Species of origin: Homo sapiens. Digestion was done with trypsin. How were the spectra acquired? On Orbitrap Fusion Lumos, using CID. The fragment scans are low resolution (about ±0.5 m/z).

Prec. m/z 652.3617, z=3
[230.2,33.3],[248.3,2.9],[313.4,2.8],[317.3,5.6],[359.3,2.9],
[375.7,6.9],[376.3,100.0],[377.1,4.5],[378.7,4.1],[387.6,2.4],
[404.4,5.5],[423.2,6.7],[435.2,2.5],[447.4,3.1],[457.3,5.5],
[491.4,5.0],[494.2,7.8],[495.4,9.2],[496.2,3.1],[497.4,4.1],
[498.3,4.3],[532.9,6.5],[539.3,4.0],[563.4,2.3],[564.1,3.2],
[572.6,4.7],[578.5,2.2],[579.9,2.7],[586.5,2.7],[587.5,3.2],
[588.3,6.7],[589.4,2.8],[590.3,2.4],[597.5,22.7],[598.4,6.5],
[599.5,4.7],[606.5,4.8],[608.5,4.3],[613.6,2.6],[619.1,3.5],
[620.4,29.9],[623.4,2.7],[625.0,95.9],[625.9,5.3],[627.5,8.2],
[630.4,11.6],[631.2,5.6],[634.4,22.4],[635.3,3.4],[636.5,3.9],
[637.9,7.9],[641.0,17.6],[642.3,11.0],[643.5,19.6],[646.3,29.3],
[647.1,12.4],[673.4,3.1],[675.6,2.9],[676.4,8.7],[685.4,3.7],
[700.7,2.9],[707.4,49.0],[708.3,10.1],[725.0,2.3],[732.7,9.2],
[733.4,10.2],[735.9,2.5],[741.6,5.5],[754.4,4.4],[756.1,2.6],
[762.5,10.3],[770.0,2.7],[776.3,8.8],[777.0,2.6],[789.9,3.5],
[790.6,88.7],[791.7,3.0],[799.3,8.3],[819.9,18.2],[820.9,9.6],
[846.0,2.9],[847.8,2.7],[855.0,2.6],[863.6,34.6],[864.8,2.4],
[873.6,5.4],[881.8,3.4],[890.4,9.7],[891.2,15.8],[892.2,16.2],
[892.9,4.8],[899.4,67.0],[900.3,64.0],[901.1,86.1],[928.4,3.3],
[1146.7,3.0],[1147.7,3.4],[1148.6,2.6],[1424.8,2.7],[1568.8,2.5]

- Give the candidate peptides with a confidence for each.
  (tmt)-SSGMDK(tmt)ESALDK(tmt)
Probability: 99%

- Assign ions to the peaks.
  317.3 (b1), 376.3 (y1), 377.1 (y1+i), 404.4 (b2), 491.4 (y2), 532.9 (b6^2), 597.5 (b7^2), 625.0 (y7^2), 641.0 (b8^2), 646.3 (precursor-18^3), 675.6 (y4), 676.4 (b9^2), 707.4 (b5), 708.3 (b5+i), 732.7 (b10^2), 762.5 (y5), 776.3 (y10^2), 790.6 (b11^2), 819.9 (y11^2)